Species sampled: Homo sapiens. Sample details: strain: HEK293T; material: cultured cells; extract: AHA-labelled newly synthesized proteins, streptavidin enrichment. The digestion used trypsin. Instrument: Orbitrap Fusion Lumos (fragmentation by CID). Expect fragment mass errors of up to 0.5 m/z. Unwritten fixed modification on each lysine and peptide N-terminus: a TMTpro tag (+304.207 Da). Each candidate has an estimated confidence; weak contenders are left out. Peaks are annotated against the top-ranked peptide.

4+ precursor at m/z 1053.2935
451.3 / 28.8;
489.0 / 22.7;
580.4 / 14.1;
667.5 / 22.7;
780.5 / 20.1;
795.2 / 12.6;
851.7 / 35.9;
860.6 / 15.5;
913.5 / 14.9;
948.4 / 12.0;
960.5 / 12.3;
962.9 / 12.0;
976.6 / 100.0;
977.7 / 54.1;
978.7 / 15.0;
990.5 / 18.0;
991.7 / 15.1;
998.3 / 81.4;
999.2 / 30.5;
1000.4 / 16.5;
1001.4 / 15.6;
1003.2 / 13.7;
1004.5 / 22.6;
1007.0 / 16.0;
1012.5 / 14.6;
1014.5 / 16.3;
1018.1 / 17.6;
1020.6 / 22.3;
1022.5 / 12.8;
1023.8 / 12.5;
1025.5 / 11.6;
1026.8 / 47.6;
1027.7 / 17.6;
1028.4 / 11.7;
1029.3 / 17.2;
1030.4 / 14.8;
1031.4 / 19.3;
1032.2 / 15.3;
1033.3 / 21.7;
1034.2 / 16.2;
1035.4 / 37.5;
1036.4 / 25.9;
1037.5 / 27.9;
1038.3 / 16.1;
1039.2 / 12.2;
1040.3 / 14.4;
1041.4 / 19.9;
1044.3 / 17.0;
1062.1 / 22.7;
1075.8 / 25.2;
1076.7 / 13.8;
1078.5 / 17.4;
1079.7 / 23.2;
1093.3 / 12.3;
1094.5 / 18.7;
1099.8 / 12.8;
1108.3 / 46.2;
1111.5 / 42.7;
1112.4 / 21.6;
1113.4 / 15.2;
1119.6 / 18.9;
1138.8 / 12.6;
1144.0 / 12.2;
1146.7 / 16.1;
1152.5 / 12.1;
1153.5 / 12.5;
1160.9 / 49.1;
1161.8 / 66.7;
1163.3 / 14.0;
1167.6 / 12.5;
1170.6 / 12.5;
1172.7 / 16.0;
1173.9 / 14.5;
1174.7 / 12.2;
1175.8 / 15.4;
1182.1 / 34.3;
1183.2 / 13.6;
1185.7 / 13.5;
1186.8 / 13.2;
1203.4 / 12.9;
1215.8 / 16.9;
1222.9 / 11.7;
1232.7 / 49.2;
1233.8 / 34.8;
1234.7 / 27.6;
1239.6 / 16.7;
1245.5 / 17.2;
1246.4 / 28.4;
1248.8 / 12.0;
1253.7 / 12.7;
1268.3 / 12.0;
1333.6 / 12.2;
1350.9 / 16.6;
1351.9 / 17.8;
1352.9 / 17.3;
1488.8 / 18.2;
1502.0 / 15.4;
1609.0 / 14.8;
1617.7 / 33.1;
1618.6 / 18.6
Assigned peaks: y1 451.3, y2 580.4, y3 667.5, y4 780.5, y6 976.6, y6++ 489.0, y7 1075.8, y8 1174.7, y20++ 1182.1, y21++ 1246.4, b7 990.5, b8 1119.6, b9 1232.7, b17++ 1026.8, b18++ 1062.1, b29++ 1617.7, b29-H2O++ 1609.0, y6 isotope 977.7, y7 isotope 1076.7, b9 isotope 1233.8
Rank 1: NGQESGLEIGTDTIQFGAPASN(deam)GNENEVVPVLSEK - toss-up; alternatively NGQESGLEIGTDTIQFGAPASNGNENEVVPVLSEK as its M+1 isotope - toss-up; alternatively NGQESGLEIGTDTIQFGAPASNGN(deam)ENEVVPVLSEK - long shot; alternatively NGQESGLEIGTDTIQFGAPASNGNEN(deam)EVVPVLSEK - long shot
From protein: Protein PRRC2C (PRRC2C, Q9Y520)
Residues: 2041-2075